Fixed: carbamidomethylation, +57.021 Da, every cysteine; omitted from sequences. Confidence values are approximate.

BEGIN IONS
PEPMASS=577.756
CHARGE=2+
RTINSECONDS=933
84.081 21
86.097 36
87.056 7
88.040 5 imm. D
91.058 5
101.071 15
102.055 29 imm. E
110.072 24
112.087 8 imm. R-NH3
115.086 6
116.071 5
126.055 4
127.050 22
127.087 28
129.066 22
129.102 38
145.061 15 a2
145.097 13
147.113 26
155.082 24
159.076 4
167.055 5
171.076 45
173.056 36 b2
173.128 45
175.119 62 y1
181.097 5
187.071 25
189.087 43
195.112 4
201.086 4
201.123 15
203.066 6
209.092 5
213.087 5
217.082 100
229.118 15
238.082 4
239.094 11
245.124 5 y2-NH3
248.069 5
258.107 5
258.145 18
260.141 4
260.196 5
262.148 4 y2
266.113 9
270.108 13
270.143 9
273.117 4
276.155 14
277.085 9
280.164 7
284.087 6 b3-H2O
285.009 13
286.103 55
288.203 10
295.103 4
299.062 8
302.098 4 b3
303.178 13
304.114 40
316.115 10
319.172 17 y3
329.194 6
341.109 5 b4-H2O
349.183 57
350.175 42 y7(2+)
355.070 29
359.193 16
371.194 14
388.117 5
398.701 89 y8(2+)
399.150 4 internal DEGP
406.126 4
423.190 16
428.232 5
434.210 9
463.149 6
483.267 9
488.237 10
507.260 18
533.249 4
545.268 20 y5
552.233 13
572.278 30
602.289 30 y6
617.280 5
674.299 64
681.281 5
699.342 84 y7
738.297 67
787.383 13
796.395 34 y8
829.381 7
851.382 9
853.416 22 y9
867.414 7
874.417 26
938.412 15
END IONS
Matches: {"GDEGPPGPEGSR": "99%"}
Mods: none
Formula: C46H71N15O20
Monoisotopic mass: 1153.5000 Da
Bonds covered: 9 of 11
Source protein: Collagen type VI alpha 1 chain (COL6A1, A0A8P0TU51)
Position in protein: 634-645
Organism: Canis lupus
Residues whose order the peaks leave open: G1-D2, P8-E9

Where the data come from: Taxonomy: Canis lupus familiaris. The study asks how infection with canid alphaherpesvirus 1 changes canine adipose-derived mesenchymal stem cells. Cells from six donor dogs were left uninfected or infected, and the proteins they secreted into serum-free medium over 48 hours were profiled by label-free LC-MS/MS. Proteins were cut into peptides with trypsin. MS instrument: Q Exactive Plus.